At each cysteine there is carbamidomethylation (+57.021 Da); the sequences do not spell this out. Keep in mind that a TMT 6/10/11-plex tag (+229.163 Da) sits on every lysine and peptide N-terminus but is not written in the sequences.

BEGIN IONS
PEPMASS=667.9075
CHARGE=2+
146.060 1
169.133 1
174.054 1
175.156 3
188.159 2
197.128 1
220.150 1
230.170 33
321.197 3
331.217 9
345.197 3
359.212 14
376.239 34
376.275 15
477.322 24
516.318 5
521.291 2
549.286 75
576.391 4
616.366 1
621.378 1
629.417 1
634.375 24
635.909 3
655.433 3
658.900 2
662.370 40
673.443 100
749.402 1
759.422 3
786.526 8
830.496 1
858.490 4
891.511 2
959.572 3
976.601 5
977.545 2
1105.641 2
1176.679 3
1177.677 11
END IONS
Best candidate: EW[Trp->Kynurenin]IPVTK
Conf.: 90%
Chemical formula: C57[13C]8H105N11[15N]2O16
Theoretical neutral mass: 1333.8011 Da
Bonds covered: 6 of 6
Protein: Small ribosomal subunit protein uS5 (Rps2, P25444)
Organism: Mus musculus
Annotated peaks: 376.275 = y1; 477.322 = y2; 576.391 = y3; 673.443 = y4; 786.526 = y5; 976.601 = y6; 359.212 = b1; 549.286 = b2; 662.370 = b3; 759.422 = b4; 858.490 = b5; 655.433 = y4-H2O; 959.572 = y6-NH3; 331.217 = a1; 521.291 = a2; 634.375 = a3; 830.496 = a5; 658.900 = prec-H2O^2; 169.133 = internal PV-CO; 197.128 = internal PV; 230.170 = tag ion

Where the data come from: The sample originates from Mus musculus. Conditions of this sample: strain: C57BL/6J; genotype: wild type. Digestion was done with trypsin. The instrument used was Orbitrap Fusion Lumos.